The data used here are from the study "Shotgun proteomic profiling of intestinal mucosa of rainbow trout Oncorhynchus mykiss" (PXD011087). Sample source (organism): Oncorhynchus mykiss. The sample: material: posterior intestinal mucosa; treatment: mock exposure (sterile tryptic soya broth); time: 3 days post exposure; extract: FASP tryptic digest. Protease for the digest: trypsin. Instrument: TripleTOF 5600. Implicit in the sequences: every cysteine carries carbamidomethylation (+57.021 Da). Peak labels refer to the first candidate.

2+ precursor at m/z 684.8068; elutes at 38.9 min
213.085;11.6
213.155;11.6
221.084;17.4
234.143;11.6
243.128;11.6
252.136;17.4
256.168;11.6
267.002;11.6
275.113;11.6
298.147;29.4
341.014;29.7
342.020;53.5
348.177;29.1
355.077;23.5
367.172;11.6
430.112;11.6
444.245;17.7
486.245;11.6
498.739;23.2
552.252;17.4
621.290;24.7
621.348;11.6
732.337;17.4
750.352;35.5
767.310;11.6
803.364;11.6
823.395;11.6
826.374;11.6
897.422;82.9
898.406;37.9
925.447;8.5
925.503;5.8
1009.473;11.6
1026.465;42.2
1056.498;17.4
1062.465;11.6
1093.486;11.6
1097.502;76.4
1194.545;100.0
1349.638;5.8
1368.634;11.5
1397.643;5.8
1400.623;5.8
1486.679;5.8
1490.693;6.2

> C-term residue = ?
Lysine, written K.

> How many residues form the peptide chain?
12 residues.

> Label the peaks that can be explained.
y_6 750.352; y_7 897.422; y_8 1026.465; y_9 1097.502; y_4-17 444.245; y_6-18 732.337

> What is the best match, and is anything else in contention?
{"SSPAEFECINSK": "99%"}

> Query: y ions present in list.
y6, y7, y8 and y9.

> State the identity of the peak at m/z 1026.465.
That peak, m/z 1026.465, is y_8: the last 8 residues (EFECINSK), charge 1+.

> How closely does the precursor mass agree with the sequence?
A theoretical m/z of 684.8086 puts the error at -2.7 ppm.

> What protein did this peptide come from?
Copine III (cpne3, A0A8C7SAQ8), residues 257 to 268.